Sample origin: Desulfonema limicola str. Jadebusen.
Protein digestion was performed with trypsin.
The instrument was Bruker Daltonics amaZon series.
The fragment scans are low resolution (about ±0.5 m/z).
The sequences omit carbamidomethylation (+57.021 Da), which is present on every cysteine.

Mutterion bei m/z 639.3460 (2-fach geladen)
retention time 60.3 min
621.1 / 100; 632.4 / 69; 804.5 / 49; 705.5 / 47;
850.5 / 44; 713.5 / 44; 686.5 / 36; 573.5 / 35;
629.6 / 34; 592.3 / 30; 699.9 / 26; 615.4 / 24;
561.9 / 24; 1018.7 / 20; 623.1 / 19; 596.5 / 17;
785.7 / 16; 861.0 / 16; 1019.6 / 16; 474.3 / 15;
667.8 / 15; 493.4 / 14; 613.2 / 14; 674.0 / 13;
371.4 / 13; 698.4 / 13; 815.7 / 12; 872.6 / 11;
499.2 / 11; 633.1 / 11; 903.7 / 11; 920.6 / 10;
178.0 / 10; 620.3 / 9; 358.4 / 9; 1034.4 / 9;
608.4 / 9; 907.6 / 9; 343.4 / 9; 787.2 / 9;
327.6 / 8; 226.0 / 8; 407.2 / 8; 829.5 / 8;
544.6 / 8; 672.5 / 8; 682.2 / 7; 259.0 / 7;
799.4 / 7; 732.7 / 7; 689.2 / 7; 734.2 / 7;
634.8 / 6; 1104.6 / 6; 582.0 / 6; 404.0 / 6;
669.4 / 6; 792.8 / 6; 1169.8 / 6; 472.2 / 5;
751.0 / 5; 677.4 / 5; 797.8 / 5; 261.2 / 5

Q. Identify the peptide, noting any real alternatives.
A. MKDVVIVSACR, almost certain

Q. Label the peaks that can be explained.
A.
| m/z | ion |
|---|---|
| 358.4 | b3-NH3 |
| 474.3 | b4 |
| 493.4 | y4 |
| 573.5 | b5 |
| 592.3 | y5 |
| 669.4 | b6-NH3 |
| 686.5 | b6 |
| 705.5 | y6 |
| 785.7 | b7 |
| 804.5 | y7 |
| 872.6 | b8 |
| 903.7 | y8 |
| 1018.7 | y9 |
| 1019.6 | y9 iso1 |